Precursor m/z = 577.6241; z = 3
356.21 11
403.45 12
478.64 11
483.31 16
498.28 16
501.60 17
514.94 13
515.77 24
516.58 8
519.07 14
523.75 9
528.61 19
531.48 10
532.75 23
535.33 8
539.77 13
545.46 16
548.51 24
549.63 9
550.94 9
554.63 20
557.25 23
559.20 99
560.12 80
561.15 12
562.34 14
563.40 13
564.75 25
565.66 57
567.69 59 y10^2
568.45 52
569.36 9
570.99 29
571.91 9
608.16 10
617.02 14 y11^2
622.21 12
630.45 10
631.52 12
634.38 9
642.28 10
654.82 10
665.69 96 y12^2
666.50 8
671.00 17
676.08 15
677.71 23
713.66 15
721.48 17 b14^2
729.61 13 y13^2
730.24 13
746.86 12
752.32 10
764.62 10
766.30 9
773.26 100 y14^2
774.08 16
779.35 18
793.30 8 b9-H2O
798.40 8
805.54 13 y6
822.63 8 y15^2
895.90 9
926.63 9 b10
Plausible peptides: {"SVSKPVAAADKEEEDR": 0.99}
Chemical formula: C71H119N21O29
Precursor error: +1.3 ppm
Cleavages seen: 8 of 15
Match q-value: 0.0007
Measured neutral mass: 1729.850 Da
Order not fixed by the main ion series: A7-D10, K11-E14, D15-R16

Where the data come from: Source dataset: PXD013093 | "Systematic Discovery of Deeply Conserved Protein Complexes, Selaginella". The sample was obtained from Selaginella moellendorffii. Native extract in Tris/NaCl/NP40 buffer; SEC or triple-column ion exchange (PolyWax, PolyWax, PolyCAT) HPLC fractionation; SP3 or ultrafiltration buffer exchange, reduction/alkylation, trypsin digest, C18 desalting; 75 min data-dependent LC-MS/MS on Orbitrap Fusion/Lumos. The sample: run type: fraction series; material: green tissue; extract: native protein extract, size exclusion chromatography; fraction: SEC fraction 12. The sample was digested using trypsin. Run on Orbitrap Fusion Lumos. MS2 resolution: low (0.5 m/z tolerance).